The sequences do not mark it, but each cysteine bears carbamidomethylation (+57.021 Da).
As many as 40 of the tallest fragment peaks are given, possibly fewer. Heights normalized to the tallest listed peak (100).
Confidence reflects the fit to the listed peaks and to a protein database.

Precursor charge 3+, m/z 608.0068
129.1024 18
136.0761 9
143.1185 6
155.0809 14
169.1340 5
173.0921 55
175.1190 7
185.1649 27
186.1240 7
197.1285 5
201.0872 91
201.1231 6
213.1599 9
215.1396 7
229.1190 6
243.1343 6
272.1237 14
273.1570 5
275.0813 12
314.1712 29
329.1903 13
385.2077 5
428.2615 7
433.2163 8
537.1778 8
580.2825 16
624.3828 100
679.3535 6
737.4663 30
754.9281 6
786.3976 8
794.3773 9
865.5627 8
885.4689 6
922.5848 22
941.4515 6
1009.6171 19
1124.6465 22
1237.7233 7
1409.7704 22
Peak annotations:
mz,ion
175.1190,y1
329.1903,y3
428.2615,y4
624.3828,y6
737.4663,y7
865.5627,y8
922.5848,y9
1009.6171,y10
1124.6465,y11
1237.7233,y12
1409.7704,y14
754.9281,y15^2+
201.0872,b2
314.1712,b3
173.0921,a2
155.0809,internal-GP
169.1340,internal-PV-CO
185.1649,internal-LV-CO
186.1240,internal-GK
197.1285,internal-PV
201.1231,internal-DI-CO
213.1599,internal-LV
215.1396,internal-EL-CO
229.1190,internal-DI
243.1343,internal-EL
272.1237,internal-VGD
273.1570,internal-SGK
385.2077,internal-LVGD
Candidate sequences: {"AELVGDIDSGKIPVVGPR": 0.99}
PTMs: none
Share of listed intensity explained: 83%
Bond coverage: 13 of 17
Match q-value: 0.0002
Observed mass: 1820.999 Da

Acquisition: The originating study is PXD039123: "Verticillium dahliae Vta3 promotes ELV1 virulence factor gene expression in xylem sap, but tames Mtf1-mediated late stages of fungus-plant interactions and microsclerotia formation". In terms of species, the sample is from Verticillium dahliae JR2. Sample conditions: strain: JR2; material: mycelium; medium: potato dextrose medium; time: 5 days growth; extract: GFP-Trap pull-down eluate. Enzyme: trypsin. Data were collected on Q Exactive HF. Peaks come from MaxQuant's processed lists, in which most multiply charged fragments are given as 1+.